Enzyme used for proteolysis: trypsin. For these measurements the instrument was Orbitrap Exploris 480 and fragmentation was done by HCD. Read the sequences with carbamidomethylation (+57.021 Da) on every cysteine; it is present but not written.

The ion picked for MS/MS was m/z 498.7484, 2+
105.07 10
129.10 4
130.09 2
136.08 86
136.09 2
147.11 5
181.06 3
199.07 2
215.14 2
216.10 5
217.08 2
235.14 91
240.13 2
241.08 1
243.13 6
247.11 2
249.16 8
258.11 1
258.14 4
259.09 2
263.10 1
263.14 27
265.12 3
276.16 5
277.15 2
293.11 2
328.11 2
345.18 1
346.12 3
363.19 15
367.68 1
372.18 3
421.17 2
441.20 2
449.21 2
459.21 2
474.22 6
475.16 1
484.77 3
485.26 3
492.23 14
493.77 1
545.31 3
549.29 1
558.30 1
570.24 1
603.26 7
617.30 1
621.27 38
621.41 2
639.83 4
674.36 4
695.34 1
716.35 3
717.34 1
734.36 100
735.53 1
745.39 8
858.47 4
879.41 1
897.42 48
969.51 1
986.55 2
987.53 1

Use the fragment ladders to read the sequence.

Neutral mass 995.482 Da (precursor m/z 498.7484, 2+).

y-ion ladder, read starting at the C-terminus, from H2O plus a proton (19.018):
y1 147.11: +128.09 = K
y2 276.16: +129.05 = E
y3 363.19: +87.03 = S
y4 492.23: +129.04 = E
y5 621.27: +129.04 = E
y6 734.36: +113.09 = L/I
y7 897.42: +163.06 = Y
Delta mass, final y ion to intact peptide (MH+): 99.07 = V

The spectrum matches VYIEESEK, whose calculated mass is 995.481 Da. The ladders do not distinguish L from I.

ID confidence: almost certain
Peaks accounted for: y6 = 734.36; a2 = 235.14; imm(Y) = 136.08; y7 = 897.42; y5 = 621.27; b2 = 263.14; y3 = 363.19; y4 = 492.23; internal-YI-CO = 249.16; y5-H2O = 603.26; y4-H2O = 474.22; internal-IE = 243.13; y1 = 147.11; y2 = 276.16; y1-H2O = 129.10; y2-H2O = 258.14; y6-H2O = 716.35; internal-EES = 346.12; internal-IEE = 372.18; internal-EES-H2O = 328.11; internal-YI = 277.15; y1-NH3 = 130.09; internal-ES = 217.08; internal-EE = 259.09; internal-ES-H2O = 199.07; internal-IE-CO = 215.14; internal-IEES = 459.21; y7^2 = 449.21; y7-H2O = 879.41; y6^2 = 367.68; y3-H2O = 345.18; y6-NH3 = 717.34; internal-EE-H2O = 241.08
Another precursor seems to contribute: SQYEQLAEQNRK, charge 3, m/z 498.58; its peaks: b2 = 216.10; y4 = 545.31; y5 = 674.36; y6 = 745.39; y8 = 986.55